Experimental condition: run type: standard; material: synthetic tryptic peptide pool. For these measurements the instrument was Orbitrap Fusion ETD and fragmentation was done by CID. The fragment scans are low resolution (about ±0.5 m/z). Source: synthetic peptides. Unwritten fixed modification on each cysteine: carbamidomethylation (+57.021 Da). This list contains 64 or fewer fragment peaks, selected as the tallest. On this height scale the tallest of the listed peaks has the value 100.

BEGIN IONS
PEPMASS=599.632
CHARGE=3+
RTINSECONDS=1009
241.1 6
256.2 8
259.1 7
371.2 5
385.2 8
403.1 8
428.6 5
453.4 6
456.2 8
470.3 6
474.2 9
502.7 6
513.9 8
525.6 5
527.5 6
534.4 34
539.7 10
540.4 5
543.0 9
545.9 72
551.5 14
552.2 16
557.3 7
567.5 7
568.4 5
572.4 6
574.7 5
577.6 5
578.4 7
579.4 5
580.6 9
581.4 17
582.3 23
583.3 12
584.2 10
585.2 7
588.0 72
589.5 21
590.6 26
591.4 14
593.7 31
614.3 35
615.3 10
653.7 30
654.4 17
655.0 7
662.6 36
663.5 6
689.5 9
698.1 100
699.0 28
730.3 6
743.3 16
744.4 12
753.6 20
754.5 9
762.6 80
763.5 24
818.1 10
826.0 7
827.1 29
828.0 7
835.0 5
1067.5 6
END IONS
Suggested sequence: GSEEAQKPNLEGSVSHK (secure, 99%)
Chemical formula: C74H121N23O29; Monoisotopic mass: 1795.8701 Da; Share of listed intensity explained: 45%; Cleavages seen: 11 of 16; Stretches of unproven order: G1-S2, Q6-K7, P8-L10, S15-H16
Ion assignments: 256.2 is b3-H2O; 371.2 is y3; 385.2 is b4-H2O; 403.1 is b4; 456.2 is b5-H2O; 470.3 is y4; 474.2 is b5; 534.4 is y10++; 540.4 is y5-NH3; 557.3 is y5; 589.5 is y11-H2O++; 593.7 is p-H2O+++; 614.3 is y6; 615.3 is y6 13C; 662.6 is y12++; 698.1 is y13++; 730.3 is b7; 743.3 is y7; 762.6 is y14++; 826.0 is b16++; 827.1 is y15++; 1067.5 is y10